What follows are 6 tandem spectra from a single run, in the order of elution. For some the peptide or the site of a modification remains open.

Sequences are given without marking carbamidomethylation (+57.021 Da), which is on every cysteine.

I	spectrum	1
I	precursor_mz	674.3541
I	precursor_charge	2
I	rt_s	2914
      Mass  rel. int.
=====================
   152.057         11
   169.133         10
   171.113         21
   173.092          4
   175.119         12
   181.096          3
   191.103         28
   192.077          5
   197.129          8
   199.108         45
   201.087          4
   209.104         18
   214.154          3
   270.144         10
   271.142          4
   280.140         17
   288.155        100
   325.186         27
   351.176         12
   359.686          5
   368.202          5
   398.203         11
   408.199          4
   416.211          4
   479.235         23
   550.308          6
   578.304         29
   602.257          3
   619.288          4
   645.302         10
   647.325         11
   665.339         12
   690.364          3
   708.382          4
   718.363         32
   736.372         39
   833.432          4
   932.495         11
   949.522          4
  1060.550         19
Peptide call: AHAAQVSAPVQPTA (prob. 0.99)
Elemental formula: C58H94N18O19; Intensity explained: 89%; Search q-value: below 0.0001; Protein: Uncharacterized protein (SPO3547, Q5LML6); Location: 134-147
Marked peaks: 191.103: y2 +TA, 288.155: y3 +P, 416.211: y4 +Q, 209.104: b2 +AH, 280.140: b3 +A, 351.176: b4 +A, 479.235: b5 +Q, 578.304: b6 +V, 665.339: b7 +S, 736.372: b8 +A, 833.432: b9 +P, 932.495: b10 +V, 1060.550: b11 +Q, 173.092: y2-H2O, 270.144: y3-H2O, 398.203: y4-H2O, 647.325: b7-H2O, 718.363: b8-H2O, 359.686: b8-H2O++, 550.308: a6, 708.382: a8, 169.133: internal PV-CO, 171.113: internal PT-CO, 181.096: internal PT-H2O, 197.129: internal PV, 199.108: internal PT, 271.142: internal AAQ, 325.186: internal PVQ, 408.199: internal HAAQ

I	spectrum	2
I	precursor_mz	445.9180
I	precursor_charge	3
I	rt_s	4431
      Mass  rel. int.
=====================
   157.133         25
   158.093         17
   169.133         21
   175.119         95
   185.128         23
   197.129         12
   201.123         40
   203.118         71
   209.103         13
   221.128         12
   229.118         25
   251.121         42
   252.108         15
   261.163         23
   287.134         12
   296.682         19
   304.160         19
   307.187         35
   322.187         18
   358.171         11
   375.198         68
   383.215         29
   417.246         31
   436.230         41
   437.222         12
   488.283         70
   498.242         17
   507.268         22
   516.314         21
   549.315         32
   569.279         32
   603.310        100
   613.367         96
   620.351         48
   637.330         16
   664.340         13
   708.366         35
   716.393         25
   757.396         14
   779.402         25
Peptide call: LAHNLAIDLAER (prob. 0.99)
Elemental formula: C58H98N18O18; Intensity explained: 54%; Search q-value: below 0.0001; Protein: Transcriptional regulator, Crp/Fnr family (SPOA0206, Q5LL23); Location: 130-141
Marked peaks: 175.119: y1 +R, 304.160: y2 +E, 375.198: y3 +A, 488.283: y4 +L, 603.310: y5 +D, 716.393: y6 +I, 185.128: b2 +LA, 322.187: b3 +H, 436.230: b4 +N, 549.315: b5 +L, 620.351: b6 +A, 158.093: y1-NH3, 287.134: y2-NH3, 358.171: y3-NH3, 157.133: a2, 201.123: internal ID-CO, 209.103: internal AH, 229.118: internal ID, 252.108: internal HN

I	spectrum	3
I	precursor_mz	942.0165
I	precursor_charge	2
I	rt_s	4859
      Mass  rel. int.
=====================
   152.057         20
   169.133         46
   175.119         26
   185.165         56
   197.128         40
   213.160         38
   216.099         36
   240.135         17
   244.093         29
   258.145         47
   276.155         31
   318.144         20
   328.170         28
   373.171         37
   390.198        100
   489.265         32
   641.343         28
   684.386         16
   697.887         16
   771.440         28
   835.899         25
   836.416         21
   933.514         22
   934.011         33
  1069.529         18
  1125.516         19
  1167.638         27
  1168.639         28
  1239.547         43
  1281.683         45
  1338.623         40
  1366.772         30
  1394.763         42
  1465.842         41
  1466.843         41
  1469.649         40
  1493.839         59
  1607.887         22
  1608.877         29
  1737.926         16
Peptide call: LVSSEVRPAVENLVNEK (prob. 0.99)
Elemental formula: C81H139N23O28; Intensity explained: 64%; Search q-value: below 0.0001; Protein: DNA gyrase subunit B (gyrB, Q5LWU8); Location: 348-364
Marked peaks: 276.155: y2 +EK, 390.198: y3 +N, 489.265: y4 +V, 684.386: y12++, 213.160: b2 +LV, 771.440: b7, 1167.638: b11, 1281.683: b12 +N, 641.343: b12++, 1394.763: b13 +L, 697.887: b13++, 1493.839: b14 +V, 1607.887: b15 +N, 258.145: y2-H2O, 373.171: y3-NH3, 185.165: a2, 1366.772: a13, 1465.842: a14, 216.099: internal EN-CO, 244.093: internal EN, 1168.639: b11 isotope, 1466.843: a14 isotope, 1608.877: b15 isotope

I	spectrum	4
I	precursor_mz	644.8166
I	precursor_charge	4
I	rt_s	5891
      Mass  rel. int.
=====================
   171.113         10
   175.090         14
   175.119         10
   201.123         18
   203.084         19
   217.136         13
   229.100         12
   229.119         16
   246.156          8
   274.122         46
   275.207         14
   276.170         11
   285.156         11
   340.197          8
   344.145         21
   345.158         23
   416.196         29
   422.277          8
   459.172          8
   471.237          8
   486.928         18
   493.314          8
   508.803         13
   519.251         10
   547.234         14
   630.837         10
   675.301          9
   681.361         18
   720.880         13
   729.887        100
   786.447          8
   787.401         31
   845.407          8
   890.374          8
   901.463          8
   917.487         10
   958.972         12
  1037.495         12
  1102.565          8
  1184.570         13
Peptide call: AAMAAMLDDIDPTEDNRGPVAFKK (prob. 0.98)
Elemental formula: C110H178N30O37S2; Intensity explained: 77%; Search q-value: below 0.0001; Protein: Carbon monoxide dehydrogenase, medium subunit (coxM, Q5LQT7); Location: 243-266
Marked peaks: 275.207: y2 +KK, 422.277: y3 +F, 493.314: y4 +A, 508.803: y9++, 630.837: y11++ +ED, 681.361: y12++ +T, 729.887: y13++ +P, 486.928: y13+++, 787.401: y14++ +D, 901.463: y16++ +DI, 958.972: y17++ +D, 274.122: b3 +AAM, 345.158: b4 +A, 416.196: b5 +A, 547.234: b6 +M, 890.374: b9 +LDD, 720.880: y13-H2O++, 171.113: internal VA, 175.090: internal AM-CO, 201.123: internal LD-CO, 203.084: internal AM, 229.119: internal LD, 276.170: internal FK, 344.145: internal LDD, 459.172: internal DDID

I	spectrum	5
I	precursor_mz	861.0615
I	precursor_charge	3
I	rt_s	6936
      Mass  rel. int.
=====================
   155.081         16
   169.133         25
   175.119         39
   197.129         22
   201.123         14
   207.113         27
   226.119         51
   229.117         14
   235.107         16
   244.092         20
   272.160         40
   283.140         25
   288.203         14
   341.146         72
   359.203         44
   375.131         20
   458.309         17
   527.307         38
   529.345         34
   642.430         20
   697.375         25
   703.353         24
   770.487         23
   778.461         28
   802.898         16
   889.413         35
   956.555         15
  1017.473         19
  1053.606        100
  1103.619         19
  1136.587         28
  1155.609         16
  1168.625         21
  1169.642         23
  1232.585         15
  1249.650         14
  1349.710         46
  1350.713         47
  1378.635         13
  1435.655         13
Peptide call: MDQIASAFGPQGFDVQGEGTWPSR (prob. 0.90)
Elemental formula: C113H165N31O37S; Intensity explained: 19%; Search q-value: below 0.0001; Protein: CaiB/BaiF family protein (SPO0264, Q5LX44); Location: 1-24
Marked peaks: 175.119: y1 +R, 359.203: y3 +PS, 703.353: y6 +GTW, 889.413: y8 +GE, 1017.473: y9 +Q, 1378.635: y12 +FDV, 1435.655: y13 +G, 375.131: b3 +MDQ
Likely also present: AYEDETDESFPQDPGEQLAAVLR, charge 3, m/z 860.73; its peaks: 235.107: b2, 288.203: y2, 458.309: y4, 529.345: y5, 642.430: y6, 770.487: y7, 956.555: y9, 1053.606: y10, 1168.625: y11

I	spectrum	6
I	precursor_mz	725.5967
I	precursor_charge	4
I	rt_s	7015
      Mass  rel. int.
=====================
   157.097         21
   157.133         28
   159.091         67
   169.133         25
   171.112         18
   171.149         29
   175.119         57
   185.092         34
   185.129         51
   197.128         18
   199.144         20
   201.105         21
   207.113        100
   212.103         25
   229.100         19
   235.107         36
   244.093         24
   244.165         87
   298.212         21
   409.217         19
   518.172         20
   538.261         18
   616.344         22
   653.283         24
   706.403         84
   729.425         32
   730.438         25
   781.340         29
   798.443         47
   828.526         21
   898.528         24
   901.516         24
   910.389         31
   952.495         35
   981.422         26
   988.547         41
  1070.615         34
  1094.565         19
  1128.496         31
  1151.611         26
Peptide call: AYYGNSDWMDTPSPMLTAGDKLAGLPK (prob. 0.60) or other (prob. 0.40)
Marked peaks: 244.165: y2 +PK, 898.528: y9, 1070.615: y11 +TA, 706.403: y14++ +PML, 798.443: y16++ +PS, 235.107: b2 +AY, 207.113: a2, 244.093: internal AGD, 159.091: imm. W

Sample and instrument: Organisms in this study: Alteromonas macleodii and Ruegeria pomeroyi DSS-3. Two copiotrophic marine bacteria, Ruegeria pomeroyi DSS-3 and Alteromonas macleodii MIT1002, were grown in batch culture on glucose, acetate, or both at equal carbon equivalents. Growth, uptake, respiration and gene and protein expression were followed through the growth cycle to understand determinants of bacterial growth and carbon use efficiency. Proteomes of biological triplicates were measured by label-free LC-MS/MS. The protein sample was treated with trypsin for digestion. Instrument | Orbitrap Fusion.